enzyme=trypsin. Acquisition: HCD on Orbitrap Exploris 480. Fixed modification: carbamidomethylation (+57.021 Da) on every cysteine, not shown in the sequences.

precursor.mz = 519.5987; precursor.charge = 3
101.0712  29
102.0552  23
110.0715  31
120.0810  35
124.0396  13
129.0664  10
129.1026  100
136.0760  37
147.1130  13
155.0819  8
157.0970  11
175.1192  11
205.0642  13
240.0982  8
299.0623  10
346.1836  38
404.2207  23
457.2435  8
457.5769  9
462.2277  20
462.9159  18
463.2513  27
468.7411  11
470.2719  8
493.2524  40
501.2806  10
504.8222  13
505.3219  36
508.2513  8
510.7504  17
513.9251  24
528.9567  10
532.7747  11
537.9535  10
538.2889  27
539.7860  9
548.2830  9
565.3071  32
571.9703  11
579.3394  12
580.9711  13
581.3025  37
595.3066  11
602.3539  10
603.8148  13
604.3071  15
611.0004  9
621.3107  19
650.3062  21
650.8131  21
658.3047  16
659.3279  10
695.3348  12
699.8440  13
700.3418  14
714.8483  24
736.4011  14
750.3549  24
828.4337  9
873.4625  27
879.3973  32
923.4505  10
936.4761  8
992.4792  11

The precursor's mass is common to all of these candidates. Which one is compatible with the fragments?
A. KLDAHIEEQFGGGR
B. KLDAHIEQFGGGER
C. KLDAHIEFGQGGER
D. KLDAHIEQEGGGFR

KLDAHIEEQFGGGR, labeled A.

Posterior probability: 99%
What each peak is:
m/z 175.1192: y1
m/z 346.1836: y4
m/z 493.2524: y5
m/z 621.3107: y6
m/z 750.3549: y7
m/z 879.3973: y8
m/z 992.4792: y9
m/z 658.3047: y12 2+
m/z 714.8483: y13 2+
m/z 565.3071: b5
m/z 404.2207: b7 2+
m/z 936.4761: b8
m/z 468.7411: b8 2+
m/z 532.7747: b9 2+
m/z 548.2830: b5-NH3
m/z 513.9251: precursor-NH3 3+
m/z 101.0712: imm(Q)
m/z 102.0552: imm(E)
m/z 110.0715: imm(H)
m/z 120.0810: imm(F)